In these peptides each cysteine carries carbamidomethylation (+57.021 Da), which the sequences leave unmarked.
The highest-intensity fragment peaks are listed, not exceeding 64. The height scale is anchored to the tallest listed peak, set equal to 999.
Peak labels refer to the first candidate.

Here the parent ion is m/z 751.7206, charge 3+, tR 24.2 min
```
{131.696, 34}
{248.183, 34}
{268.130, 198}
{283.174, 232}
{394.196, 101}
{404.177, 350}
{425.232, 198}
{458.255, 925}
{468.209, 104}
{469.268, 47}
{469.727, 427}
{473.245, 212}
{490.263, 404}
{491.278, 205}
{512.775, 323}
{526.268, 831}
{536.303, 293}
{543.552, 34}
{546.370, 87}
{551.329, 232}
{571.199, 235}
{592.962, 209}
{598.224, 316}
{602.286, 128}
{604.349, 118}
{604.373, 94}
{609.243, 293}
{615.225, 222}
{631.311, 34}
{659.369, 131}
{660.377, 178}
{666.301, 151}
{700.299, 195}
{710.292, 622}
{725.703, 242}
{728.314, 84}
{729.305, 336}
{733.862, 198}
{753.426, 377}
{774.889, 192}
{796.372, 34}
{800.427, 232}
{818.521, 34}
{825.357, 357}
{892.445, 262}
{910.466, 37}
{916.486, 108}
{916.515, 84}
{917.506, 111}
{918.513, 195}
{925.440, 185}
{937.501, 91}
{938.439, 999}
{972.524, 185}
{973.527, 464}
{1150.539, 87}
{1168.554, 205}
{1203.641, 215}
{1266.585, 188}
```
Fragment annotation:
660.38,y6
458.26,y9++
972.52,y10
536.30,y11++
728.31,b7
825.36,b8
938.44,b9
473.25,y4-NH3
800.43,y8-H2O
609.24,b6-H2O
710.29,b7-H2O
615.23,internal PEDGDT
Proposed sequence: LPEDGDTPIIMVGPGTGIAPFR
Confidence: fairly confident, 90%
Precursor error: -4.9 ppm
Share of listed intensity explained: 34%
Cleavages seen: 7 of 21
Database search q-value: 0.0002
Protein match: assimilatory sulfite reductase (NADPH) (Amuc_0631, B2UPJ1)
Residues: 225-246
Taxon: Akkermansia muciniphila
Measured neutral mass: 2252.140 Da
Order not fixed by the main ion series: L1-T7, I10-M11, P14-T16, G17-R22

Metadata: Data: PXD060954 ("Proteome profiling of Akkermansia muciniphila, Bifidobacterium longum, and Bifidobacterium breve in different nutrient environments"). The sample is from Akkermansia muciniphila ATCC BAA-835. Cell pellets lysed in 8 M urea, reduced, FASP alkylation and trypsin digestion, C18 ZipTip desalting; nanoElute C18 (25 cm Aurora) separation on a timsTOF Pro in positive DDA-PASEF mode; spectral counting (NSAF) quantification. Recorded for this sample: strain: ATCC BAA-835; treatment: monoculture; medium: BHI base medium; material: cell pellet; time: 24 h. The proteins were cleaved with trypsin. Spectra were acquired on timsTOF Pro.